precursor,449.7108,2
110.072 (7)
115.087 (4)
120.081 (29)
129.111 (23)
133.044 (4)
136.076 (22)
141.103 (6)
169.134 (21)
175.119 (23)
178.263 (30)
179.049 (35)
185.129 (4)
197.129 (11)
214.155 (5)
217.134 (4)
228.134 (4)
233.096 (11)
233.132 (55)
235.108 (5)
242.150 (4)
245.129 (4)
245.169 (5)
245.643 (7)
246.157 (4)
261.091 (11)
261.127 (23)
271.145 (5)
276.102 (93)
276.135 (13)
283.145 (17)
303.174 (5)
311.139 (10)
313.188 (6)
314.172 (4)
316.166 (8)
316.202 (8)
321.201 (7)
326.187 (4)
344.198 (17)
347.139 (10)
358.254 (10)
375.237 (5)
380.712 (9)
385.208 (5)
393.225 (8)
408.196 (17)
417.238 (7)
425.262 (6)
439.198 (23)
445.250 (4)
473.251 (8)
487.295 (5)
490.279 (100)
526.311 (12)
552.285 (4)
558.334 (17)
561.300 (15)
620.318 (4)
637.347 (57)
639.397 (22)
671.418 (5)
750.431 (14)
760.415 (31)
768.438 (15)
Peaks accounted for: 179.049 y1 | 276.102 y2 | 347.139 y3 | 311.139 b2 | 439.198 b3 | 552.285 b4 | 283.145 a2 | 313.188 int QIA | 120.081 imm F | 133.044 imm C(cam) | 136.076 imm Y
Call: YFQIAPC[Carbamidomethyl] (very likely)
Modifications: carbamidomethylation on C7
Matched intensity: 26%
Neutral mass: 897.407 Da
Cleavage: one end was not made by the enzyme
Order not shown by the fragments: Y1-F2

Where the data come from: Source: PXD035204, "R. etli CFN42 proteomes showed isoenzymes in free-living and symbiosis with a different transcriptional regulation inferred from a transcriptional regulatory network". Sample organism: Rhizobium etli CFN 42. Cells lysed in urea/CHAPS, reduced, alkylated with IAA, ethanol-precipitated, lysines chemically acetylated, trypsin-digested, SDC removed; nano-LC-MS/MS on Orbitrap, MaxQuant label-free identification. Sample conditions: strain: CFN42; material: free-living cells; setting: free-living culture; time: 6 h growth; medium: minimal medium with ammonium chloride and succinate. The protein sample was treated with trypsin for digestion. Acquired on LTQ with HCD.